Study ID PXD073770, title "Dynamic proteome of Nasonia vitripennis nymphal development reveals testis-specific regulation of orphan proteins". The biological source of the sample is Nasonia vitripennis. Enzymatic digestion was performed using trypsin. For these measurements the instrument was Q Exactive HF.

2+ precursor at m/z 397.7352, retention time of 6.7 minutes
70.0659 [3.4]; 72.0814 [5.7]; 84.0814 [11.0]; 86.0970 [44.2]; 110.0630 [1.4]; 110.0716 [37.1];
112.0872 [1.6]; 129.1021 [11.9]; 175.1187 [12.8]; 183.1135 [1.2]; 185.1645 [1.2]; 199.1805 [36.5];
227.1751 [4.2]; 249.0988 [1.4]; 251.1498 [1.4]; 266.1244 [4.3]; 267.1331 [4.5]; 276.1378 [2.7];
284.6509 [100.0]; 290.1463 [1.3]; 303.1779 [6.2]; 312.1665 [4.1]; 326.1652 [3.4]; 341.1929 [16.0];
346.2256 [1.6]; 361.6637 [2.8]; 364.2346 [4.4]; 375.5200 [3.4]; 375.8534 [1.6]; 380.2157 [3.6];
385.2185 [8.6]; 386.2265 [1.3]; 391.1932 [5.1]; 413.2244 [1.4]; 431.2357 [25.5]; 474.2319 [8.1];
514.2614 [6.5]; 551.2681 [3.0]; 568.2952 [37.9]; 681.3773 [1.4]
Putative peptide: ILHQGAR
Probability correct: 70%
Runners-up: none in contention
Fragment assignments: y5 2+ (284.6509), immonium L/I (86.0970), y5 (568.2952), immonium H (110.0716), a2 (199.1805), y4 (431.2357), y6 2+ (341.1929), y1 (175.1187), y3 (303.1779), b3 (364.2346), internal HQ (266.1244), b2 (227.1751), y5-NH3 (551.2681), y5-NH3 2+ (276.1378), b3-H2O (346.2256), immonium R-NH3 (112.0872), y6 (681.3773), internal LH (251.1498), y4-H2O (413.2244)